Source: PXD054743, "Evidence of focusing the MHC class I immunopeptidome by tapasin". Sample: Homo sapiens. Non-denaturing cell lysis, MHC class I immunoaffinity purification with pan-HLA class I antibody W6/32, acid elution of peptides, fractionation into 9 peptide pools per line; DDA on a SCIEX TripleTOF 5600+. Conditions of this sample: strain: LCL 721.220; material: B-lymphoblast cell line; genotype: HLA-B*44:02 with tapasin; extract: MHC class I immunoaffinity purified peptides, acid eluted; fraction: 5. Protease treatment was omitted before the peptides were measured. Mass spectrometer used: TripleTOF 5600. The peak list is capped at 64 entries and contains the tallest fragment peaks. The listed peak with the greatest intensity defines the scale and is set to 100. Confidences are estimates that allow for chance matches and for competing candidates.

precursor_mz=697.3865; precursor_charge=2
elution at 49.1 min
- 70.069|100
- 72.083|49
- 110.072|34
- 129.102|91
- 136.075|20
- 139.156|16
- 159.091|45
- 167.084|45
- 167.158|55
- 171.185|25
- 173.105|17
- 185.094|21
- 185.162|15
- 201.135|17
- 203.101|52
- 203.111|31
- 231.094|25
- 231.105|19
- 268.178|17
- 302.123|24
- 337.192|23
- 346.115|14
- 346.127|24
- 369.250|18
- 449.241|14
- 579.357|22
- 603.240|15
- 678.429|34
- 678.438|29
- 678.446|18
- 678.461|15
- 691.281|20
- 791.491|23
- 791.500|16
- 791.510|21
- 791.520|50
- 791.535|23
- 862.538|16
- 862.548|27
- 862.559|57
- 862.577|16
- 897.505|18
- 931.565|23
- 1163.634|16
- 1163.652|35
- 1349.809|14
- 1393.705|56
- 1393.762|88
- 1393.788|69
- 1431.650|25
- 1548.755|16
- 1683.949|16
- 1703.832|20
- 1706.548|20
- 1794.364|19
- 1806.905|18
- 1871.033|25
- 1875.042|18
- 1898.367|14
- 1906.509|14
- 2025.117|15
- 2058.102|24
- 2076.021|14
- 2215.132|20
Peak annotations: 72.083 Imm-V, 136.075 Imm-Y, 159.091 Imm-W, 203.101 a2, 231.094 b2, 346.127 b3, 579.357 y4, 603.240 b5, 678.429 y5, 791.510 y6, 862.548 y7, 1163.652 y9
Potential peptides:
1) TEDWAIVIRKY, probability 90%
Modifications: none; Mass error: +13.1 ppm; Bonds covered: 6 of 10; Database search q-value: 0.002; From protein: Dedicator of cytokinesis protein 7 (DOCK7, Q96N67); Protein positions: 121-131; Taxon: Homo sapiens